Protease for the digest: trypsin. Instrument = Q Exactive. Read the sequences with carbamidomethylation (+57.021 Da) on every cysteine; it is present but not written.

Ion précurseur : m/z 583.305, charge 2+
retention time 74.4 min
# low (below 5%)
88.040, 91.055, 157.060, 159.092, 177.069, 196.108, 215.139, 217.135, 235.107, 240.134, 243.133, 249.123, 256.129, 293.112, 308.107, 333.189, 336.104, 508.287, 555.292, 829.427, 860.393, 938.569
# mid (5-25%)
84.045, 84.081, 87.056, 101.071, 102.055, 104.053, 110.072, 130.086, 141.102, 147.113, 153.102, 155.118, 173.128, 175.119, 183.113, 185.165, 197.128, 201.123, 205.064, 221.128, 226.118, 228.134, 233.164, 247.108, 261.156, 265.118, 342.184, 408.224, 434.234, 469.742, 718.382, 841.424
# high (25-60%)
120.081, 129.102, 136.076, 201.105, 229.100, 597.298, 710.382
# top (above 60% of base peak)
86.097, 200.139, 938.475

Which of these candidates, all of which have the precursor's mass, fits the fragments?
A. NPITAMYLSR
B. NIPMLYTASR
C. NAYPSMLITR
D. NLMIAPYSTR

B, that is, NIPMLYTASR.

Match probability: 99%
Explained peaks:
ion	m/z
Imm-L/I	86.097
a1	87.056
Imm-M	104.053
Imm-Y	136.076
y1	175.119
a2	200.139
int PM-CO	201.105
b2	228.134
int PM	229.100
int YT-H2O	247.108
int YT	265.118
y3	333.189
int IPM	342.184
y4	434.234
y8++	469.742
y5	597.298
y6	710.382
y7	841.424
y8	938.475